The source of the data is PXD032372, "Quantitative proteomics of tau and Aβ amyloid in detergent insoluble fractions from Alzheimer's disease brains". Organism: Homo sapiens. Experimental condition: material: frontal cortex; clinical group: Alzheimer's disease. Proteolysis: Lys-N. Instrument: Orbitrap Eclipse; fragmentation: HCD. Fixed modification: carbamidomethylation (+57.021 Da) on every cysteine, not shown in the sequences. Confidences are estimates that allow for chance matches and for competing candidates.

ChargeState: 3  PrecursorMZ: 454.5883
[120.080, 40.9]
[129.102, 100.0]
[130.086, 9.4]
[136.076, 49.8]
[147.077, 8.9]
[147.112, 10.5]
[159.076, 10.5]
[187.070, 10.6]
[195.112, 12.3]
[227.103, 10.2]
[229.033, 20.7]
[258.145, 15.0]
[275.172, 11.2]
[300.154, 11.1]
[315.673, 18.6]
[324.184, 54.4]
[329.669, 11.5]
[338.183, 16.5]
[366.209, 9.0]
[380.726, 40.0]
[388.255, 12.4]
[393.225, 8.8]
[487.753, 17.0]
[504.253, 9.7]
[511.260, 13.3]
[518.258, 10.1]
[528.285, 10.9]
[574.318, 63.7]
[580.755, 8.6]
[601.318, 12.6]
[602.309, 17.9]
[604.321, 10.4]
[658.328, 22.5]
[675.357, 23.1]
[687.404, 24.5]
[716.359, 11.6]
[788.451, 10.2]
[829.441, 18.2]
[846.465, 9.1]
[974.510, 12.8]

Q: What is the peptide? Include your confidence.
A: KRNEFLGELQK - 99%

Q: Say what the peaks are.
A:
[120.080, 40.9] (Imm-F)
[129.102, 100.0] (y1-H2O)
[130.086, 9.4] (y1-NH3)
[136.076, 49.8] (none)
[147.077, 8.9] (none)
[147.112, 10.5] (y1)
[159.076, 10.5] (internal-GE-CO)
[187.070, 10.6] (internal-GE)
[195.112, 12.3] (none)
[227.103, 10.2] (none)
[229.033, 20.7] (none)
[258.145, 15.0] (y2-NH3)
[275.172, 11.2] (y2)
[300.154, 11.1] (internal-LGE)
[315.673, 18.6] (none)
[324.184, 54.4] (none)
[329.669, 11.5] (b5-NH3^2)
[338.183, 16.5] (b5^2)
[366.209, 9.0] (none)
[380.726, 40.0] (none)
[388.255, 12.4] (y3)
[393.225, 8.8] (none)
[487.753, 17.0] (b8^2)
[504.253, 9.7] (none)
[511.260, 13.3] (b4-NH3)
[518.258, 10.1] (none)
[528.285, 10.9] (b4)
[574.318, 63.7] (y5)
[580.755, 8.6] (none)
[601.318, 12.6] (none)
[602.309, 17.9] (none)
[604.321, 10.4] (none)
[658.328, 22.5] (b5-NH3)
[675.357, 23.1] (b5)
[687.404, 24.5] (y6)
[716.359, 11.6] (none)
[788.451, 10.2] (b6)
[829.441, 18.2] (none)
[846.465, 9.1] (none)
[974.510, 12.8] (b8)

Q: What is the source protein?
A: Septin-6 (SEPTIN6, Q14141), residues 327 to 337 (other genes whose proteins hold it: 1).

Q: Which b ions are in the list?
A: b4, b5, b6 and b8.